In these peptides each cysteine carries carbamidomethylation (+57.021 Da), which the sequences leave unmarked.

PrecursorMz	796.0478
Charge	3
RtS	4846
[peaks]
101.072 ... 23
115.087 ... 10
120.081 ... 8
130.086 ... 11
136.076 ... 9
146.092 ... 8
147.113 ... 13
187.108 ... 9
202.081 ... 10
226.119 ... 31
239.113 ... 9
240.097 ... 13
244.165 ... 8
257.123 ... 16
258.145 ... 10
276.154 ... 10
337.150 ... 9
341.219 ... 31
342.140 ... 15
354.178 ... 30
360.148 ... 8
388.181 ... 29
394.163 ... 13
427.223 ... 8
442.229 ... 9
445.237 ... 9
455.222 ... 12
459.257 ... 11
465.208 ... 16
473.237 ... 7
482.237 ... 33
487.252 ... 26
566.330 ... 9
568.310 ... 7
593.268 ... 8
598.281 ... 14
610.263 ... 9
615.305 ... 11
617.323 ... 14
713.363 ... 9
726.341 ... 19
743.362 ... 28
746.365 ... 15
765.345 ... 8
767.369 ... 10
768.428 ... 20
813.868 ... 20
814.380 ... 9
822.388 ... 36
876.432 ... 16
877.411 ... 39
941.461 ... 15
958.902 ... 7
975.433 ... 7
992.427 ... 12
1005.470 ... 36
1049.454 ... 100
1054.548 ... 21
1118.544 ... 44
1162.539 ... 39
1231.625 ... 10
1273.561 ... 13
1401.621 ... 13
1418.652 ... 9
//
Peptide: VSSNVQQPQQQLGDMENNLEK
Match confidence: near certain
Next best: none found
PTMs: none
Elemental formula: C97H160N30O38S
Theoretical neutral mass: 2385.1231 Da
Mass error: -0.6 ppm
Intensity explained: 60%
Order not shown by the fragments: V1-S2, S3-N4, P8-Q9, N17-L19
Peak assignments: {"imm. Q": 101.072, "y1-NH3": 130.086, "y1": 147.113, "b2": 187.108, "int(SN)": 202.081, "int(QP)": 226.119, "int(QQ)": 257.123, "y2-H2O": 258.145, "y2": 276.154, "int(QQP)": 354.178, "b4": 388.181, "a5": 459.257, "int(QQPQ)": 482.237, "b5": 487.252, "b6-NH3": 598.281, "b6": 615.305, "y5": 617.323, "b7-NH3": 726.341, "b7": 743.362, "y6": 746.365, "y13-NH3^2": 765.345, "y14-NH3^2": 813.868, "y14^2": 822.388, "y7": 877.411, "y8": 992.427, "y9": 1049.454, "y10": 1162.539, "y11-NH3": 1273.561, "y12-NH3": 1401.621, "y12": 1418.652}

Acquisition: The peptides result from digestion with trypsin. Which fragmentation method? HCD.